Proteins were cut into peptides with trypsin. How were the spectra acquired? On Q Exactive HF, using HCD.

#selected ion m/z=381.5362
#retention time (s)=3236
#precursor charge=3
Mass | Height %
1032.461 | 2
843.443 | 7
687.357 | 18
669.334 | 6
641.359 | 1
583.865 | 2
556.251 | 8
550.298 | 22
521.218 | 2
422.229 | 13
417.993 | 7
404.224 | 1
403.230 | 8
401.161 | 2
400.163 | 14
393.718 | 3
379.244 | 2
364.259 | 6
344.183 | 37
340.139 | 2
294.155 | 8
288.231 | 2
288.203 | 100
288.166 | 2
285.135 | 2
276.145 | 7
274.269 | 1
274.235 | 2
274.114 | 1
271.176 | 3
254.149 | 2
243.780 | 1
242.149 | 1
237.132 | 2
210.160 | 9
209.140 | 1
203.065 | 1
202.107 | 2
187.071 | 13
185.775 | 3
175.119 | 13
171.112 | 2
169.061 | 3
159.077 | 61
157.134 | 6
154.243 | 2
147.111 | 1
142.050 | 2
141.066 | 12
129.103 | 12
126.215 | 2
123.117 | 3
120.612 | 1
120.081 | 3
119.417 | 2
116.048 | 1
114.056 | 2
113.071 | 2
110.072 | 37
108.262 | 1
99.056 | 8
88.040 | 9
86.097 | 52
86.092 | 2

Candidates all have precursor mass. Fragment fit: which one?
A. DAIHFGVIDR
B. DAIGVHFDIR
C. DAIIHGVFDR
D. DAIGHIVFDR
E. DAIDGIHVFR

Select B (DAIGVHFDIR). Ion matches (b and y): 5 for A, 10 for B, 5 for C, 5 for D and 4 for E.

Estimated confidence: 0.99
Annotation: y2 at 288.203, a2 at 159.077, imm. L/I at 86.097, y5++ at 344.183, imm. H at 110.072, y4 at 550.298, y5 at 687.357, int(HFD) at 400.163, y7++ at 422.229, y1 at 175.119, b2 at 187.071, a1 at 88.040, y3 at 403.230, int(GVH) at 294.155, y7 at 843.443, imm. F at 120.081, y6++ at 393.718, y2-NH3 at 271.176, b2-H2O at 169.061, int(IG) at 171.112, int(HF) at 285.135, int(AIG) at 242.149